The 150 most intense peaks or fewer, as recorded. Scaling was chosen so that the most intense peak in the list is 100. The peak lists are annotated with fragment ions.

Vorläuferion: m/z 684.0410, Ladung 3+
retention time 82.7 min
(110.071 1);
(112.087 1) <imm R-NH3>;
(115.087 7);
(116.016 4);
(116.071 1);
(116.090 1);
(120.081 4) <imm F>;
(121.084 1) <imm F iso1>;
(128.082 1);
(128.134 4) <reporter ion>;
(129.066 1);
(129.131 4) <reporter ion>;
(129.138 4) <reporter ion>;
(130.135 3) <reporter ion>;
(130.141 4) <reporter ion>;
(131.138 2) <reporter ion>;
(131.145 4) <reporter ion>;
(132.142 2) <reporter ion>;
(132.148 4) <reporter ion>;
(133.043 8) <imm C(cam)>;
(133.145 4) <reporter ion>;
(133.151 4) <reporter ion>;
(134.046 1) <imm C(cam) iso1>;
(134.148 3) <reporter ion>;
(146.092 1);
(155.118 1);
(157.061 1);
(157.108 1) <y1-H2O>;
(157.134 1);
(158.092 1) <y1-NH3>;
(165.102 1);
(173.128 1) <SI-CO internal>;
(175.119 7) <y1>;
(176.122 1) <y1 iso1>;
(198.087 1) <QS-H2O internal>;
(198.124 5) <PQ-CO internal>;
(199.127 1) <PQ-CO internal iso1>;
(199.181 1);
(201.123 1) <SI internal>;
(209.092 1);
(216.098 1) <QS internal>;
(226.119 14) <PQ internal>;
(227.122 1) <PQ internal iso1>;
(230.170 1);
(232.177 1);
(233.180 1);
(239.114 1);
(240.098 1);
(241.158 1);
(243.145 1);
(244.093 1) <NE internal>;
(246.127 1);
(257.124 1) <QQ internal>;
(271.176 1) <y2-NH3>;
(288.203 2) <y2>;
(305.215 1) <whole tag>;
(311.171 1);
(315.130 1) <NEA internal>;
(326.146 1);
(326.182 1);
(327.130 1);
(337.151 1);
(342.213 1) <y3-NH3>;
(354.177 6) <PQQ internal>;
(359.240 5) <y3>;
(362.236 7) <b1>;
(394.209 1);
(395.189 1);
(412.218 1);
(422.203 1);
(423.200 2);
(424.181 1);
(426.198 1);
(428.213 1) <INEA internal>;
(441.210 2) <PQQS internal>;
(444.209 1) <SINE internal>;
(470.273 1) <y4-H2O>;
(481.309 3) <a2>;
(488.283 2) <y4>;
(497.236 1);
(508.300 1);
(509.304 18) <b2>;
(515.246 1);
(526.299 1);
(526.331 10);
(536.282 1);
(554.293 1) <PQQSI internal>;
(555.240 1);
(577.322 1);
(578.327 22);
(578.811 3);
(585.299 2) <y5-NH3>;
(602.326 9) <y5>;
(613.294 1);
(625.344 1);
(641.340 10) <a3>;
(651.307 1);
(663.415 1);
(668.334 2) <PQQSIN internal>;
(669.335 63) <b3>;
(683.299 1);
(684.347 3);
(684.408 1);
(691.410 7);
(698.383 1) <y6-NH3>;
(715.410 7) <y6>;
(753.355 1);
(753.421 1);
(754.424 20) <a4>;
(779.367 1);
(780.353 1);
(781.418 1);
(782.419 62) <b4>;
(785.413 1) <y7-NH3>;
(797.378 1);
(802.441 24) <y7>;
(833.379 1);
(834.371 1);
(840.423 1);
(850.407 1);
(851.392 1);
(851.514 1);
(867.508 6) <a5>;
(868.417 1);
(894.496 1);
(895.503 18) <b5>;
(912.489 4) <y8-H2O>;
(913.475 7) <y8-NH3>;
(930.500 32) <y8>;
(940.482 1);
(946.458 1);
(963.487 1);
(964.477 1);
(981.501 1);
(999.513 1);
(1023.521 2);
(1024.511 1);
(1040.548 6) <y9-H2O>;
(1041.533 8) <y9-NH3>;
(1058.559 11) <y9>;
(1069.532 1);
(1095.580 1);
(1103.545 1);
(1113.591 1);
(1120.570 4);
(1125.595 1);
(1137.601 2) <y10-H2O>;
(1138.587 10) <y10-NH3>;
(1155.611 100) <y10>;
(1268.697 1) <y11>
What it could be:
1) [TMTpro]-GFC[Carbamidomethyl]LIPQQSINEAIR: 0.99
Calculated mass: 2049.1002 Da | Precursor mass error: +0.5 ppm | Bonds covered: 14 of 14 | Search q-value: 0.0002 | Source protein: Glutamate receptor 1 (Gria1, P19490) | Residues: 841-855 | Species: Rattus norvegicus | Neutral mass: 2049.101 Da | Order not shown by the fragments: none

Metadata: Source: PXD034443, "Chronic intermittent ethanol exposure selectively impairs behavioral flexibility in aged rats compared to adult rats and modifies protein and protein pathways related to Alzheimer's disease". Sample from Rattus norvegicus. Experimental condition: material: hippocampus; time: aged (70 weeks old at start); tmt mix: ethanol gavage and water gavage rats; fraction: 12. Protease used: trypsin. Measured on Q Exactive HF.